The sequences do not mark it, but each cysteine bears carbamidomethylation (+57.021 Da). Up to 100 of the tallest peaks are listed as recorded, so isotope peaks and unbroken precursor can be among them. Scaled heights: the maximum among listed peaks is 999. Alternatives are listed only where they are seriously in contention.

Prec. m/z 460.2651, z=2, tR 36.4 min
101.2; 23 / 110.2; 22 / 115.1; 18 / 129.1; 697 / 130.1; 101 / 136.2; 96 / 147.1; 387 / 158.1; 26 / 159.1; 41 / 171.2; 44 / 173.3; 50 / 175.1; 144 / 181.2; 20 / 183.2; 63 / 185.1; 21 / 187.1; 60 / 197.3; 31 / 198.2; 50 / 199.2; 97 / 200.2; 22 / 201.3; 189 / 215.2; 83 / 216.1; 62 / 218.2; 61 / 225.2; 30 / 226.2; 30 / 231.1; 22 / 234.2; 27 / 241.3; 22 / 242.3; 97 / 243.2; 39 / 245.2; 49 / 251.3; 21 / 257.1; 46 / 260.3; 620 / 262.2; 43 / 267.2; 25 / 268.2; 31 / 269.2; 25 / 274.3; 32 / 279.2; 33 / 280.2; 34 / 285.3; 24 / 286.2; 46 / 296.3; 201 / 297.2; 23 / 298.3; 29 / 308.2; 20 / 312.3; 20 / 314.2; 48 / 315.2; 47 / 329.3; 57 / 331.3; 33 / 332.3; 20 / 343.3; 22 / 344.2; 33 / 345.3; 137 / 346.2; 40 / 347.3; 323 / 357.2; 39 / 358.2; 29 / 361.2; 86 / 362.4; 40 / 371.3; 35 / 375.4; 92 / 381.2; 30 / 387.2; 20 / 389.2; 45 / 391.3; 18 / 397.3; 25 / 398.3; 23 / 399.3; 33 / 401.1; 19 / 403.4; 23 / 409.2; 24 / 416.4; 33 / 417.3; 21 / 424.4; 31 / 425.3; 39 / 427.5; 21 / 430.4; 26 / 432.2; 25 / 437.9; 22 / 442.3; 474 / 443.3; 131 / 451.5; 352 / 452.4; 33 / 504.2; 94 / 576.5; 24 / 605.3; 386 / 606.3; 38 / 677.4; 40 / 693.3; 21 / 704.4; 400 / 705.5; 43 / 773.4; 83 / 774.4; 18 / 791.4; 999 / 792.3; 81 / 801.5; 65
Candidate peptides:
1. KSVTELSR, probability 99%
Calculated mass: 918.5134 Da; Error: +2.4 ppm; Intensity explained: 34%; Cleavages seen: 7 of 7; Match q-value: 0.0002; Residues the ladder does not order: none
Assignments: 101.2 -> a1; 158.1 -> y1-NH3; 175.1 -> y1; 198.2 -> b2-H2O; 199.2 -> b2-NH3; 262.2 -> y2; 375.4 -> y3; 399.3 -> b4-NH3; 451.5 -> parent-H2O(2+); 504.2 -> y4; 605.3 -> y5; 606.3 -> y5 iso1; 704.4 -> y6; 705.5 -> y6 iso1; 773.4 -> y7-H2O; 791.4 -> y7; 792.3 -> y7 iso1

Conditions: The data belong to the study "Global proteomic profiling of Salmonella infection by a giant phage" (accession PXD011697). The sample under study is from Salmonella phage SPN3US. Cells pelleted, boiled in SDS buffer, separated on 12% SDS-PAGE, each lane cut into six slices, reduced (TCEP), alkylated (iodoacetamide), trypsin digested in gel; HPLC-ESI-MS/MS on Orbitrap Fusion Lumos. Experimental condition: material: cells; medium: M9CA medium with glucose. Proteolysis: trypsin. Instrument | Orbitrap Fusion Lumos. Expect fragment mass errors of up to 0.5 m/z.